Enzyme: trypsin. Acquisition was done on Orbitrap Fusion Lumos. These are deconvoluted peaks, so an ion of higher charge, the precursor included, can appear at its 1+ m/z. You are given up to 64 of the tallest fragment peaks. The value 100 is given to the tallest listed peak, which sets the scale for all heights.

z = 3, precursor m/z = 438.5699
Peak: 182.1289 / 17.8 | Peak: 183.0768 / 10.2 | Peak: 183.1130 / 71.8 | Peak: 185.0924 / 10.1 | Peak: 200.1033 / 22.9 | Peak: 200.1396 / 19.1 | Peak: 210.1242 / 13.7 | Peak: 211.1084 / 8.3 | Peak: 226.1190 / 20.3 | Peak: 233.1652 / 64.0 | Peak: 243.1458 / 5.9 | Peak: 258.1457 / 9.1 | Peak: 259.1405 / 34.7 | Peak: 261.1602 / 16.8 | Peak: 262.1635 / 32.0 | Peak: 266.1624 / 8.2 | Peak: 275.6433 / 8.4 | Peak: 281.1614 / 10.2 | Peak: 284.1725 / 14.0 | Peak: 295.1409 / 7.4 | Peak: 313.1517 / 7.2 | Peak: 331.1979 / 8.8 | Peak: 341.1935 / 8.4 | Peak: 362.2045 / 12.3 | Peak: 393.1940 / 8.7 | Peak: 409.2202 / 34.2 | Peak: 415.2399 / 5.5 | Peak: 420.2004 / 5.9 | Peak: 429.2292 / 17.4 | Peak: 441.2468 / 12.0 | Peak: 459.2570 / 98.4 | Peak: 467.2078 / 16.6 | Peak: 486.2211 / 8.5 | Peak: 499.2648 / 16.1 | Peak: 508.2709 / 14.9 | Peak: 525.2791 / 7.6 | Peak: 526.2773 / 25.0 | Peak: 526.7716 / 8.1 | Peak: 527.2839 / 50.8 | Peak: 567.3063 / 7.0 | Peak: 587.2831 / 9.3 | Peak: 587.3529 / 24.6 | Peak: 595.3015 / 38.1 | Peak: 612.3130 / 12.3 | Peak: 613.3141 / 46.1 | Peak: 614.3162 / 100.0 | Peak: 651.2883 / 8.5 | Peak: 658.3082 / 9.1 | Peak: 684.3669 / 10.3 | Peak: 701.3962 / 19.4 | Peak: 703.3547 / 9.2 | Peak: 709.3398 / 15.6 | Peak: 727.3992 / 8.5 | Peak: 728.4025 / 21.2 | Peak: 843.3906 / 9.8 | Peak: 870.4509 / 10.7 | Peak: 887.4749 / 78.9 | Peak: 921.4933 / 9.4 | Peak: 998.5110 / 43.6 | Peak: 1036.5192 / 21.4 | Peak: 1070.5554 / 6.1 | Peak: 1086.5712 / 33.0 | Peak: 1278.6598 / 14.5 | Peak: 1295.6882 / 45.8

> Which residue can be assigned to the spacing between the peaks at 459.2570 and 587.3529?
Gap: 128.0959 | Match: lysine (K) | Residue mass: 128.0950

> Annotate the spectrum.
y3 +SQK 362.2045; y4 +P 459.2570; y5 +K 587.3529; y6 +N 701.3962; y7 +W 887.4749; y8++ +Q 508.2709; y9 +A 1086.5712; b5 613.3141; y2-NH3 258.1457; y4-H2O 441.2468; y6-NH3 684.3669; y7-NH3 870.4509; y8-NH3 998.5110; y8-H2O++ 499.2648; b2-H2O 210.1242; b2-NH3 211.1084; b3-H2O 281.1614; b4-H2O 409.2202; b5-H2O 595.3015; b6-H2O 709.3398; a2 200.1396; int. PS 185.0924; int. AQ 200.1033; int. NK 243.1458; int. PSQ-H2O 295.1409; int. PSQ 313.1517; int. WNKP 526.2773

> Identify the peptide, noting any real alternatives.
QVAQWNKPSQK
Probability: 99%
Alternative assignments: none in contention

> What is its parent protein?
Ribosome biogenesis protein ERB1 (ERB1, Q04660), residues 571 to 581.